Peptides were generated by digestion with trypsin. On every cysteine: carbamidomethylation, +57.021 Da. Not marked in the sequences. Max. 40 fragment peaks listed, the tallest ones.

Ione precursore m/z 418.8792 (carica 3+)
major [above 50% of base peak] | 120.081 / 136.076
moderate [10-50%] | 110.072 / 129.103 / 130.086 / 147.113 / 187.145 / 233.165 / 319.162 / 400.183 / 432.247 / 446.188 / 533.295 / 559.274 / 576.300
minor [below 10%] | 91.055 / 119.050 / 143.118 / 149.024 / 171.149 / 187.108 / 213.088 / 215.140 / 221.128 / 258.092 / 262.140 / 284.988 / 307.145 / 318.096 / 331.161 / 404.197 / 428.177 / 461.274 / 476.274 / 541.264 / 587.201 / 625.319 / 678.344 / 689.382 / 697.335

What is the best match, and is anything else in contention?
KSDDLYTIGDK
P(correct): 0.99

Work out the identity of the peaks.
129.103: y(1)-H2O; 130.086: y(1)-NH3; 136.076: imm(Y); 147.113: y(1); 187.145: int(TI-CO); 215.140: int(TI); 262.140: y(2); 318.096: int(SDD); 319.162: y(3); 331.161: b(3); 428.177: b(4)-H2O; 432.247: y(4); 446.188: b(4); 533.295: y(5); 541.264: b(5)-H2O; 559.274: b(5); 678.344: y(6)-H2O

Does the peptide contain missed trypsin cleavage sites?
Uncut after K1; total 1.